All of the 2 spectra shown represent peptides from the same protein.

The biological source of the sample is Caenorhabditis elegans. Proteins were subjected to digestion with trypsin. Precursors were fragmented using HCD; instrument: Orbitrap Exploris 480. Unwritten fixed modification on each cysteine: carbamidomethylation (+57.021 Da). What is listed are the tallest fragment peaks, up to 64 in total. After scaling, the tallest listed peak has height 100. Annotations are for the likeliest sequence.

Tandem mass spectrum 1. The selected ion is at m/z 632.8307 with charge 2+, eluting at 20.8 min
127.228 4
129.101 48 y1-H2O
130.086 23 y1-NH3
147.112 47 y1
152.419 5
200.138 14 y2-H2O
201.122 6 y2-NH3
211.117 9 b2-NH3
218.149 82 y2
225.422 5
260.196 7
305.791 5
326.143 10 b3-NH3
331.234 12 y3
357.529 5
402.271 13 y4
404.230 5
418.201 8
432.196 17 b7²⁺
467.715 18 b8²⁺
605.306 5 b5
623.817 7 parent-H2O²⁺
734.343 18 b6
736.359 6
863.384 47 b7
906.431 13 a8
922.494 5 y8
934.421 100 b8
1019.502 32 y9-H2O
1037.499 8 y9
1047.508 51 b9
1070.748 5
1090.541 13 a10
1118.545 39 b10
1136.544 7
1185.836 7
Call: ARDVYEEAIAK [0.99]

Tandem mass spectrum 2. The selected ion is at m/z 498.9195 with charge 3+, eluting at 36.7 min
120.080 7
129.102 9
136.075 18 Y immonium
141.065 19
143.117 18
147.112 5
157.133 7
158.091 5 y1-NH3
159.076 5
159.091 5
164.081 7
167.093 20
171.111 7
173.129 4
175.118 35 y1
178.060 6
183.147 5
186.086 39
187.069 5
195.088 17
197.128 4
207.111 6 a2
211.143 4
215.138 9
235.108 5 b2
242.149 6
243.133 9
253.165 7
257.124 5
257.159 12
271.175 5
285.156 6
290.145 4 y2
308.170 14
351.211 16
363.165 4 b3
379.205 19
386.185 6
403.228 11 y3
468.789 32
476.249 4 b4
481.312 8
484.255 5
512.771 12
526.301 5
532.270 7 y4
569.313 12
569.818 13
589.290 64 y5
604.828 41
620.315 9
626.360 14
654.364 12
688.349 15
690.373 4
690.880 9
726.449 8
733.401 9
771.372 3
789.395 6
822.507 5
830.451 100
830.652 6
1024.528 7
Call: YAQLETTVGEIDR [0.99]

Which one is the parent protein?
Pre-mRNA-splicing factor SYF1 (syf-1, P91175).

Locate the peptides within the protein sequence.
ARDVYEEAIAK (282-292), YAQLETTVGEIDR (675-687).

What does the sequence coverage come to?
Out of 855 residues, 24; that is 3%.